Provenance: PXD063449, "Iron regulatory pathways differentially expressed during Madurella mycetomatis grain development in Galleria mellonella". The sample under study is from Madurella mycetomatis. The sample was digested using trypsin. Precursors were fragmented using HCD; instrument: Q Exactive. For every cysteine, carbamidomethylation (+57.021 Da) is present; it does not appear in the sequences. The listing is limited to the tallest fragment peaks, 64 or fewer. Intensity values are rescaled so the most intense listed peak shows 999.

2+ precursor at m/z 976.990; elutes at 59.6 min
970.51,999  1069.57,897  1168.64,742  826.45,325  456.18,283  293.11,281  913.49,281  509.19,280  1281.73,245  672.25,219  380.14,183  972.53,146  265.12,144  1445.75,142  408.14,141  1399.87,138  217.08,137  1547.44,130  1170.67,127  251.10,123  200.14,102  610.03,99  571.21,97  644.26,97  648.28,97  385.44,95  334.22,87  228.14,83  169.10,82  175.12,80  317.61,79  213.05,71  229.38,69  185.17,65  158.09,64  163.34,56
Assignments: 158.09 is y1-NH3 | 175.12 is y1 | 217.08 is b2 | 265.12 is int YE-CO | 293.11 is int YE | 380.14 is b3 | 408.14 is int DYE | 456.18 is int YEY | 509.19 is b4 | 571.21 is int DYEY | 644.26 is a5 | 672.25 is b5 | 826.45 is y10 | 913.49 is y11 | 970.51 is y12 | 1069.57 is y13 | 1168.64 is y14 | 1281.73 is y15
Best candidate: TDYEYIVVGSGAGGGPLAAR
P(correct): 0.99
PTMs: none
Elemental formula: C86H133N23O29
Calculated monoisotopic mass: 1951.9640 Da
Residues the ladder does not order: T1-D2, G11-A19